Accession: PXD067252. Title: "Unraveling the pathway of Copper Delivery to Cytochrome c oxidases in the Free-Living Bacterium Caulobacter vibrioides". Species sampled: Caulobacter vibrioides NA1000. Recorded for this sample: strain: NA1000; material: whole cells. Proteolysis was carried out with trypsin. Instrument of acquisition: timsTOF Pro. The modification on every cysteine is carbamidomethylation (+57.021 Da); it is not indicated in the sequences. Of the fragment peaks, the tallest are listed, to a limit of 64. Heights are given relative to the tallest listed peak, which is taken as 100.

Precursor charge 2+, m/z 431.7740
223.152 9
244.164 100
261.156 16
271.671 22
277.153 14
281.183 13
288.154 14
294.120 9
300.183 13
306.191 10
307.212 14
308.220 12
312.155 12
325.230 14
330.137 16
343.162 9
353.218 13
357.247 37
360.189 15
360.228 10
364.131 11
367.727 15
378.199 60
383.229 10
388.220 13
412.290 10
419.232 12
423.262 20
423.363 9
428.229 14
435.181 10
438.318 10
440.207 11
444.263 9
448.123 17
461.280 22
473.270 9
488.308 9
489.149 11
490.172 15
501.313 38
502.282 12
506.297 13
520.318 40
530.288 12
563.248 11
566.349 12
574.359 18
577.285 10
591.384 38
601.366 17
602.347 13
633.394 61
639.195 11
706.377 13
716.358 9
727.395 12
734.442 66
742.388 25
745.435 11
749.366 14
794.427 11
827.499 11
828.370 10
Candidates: {"KTIYLPK": "very strong, 99%"}
Modifications: none
Theoretical neutral mass: 861.5324 Da
Error: +1.2 ppm
Cleavages seen: 5 of 6
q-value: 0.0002
Protein: Uncharacterized protein (CCNA_03082, A0A0H3CDW3)
Residues: 219-225
Species: Caulobacter vibrioides
Fragment assignments:
244.16  y2
357.25  y3
360.19  internal TIY-H2O
367.73  y6²⁺
378.20  internal TIY
423.26  p-NH3²⁺
506.30  b4
520.32  y4
601.37  b5-H2O
602.35  b5-NH3
633.39  y5
734.44  y6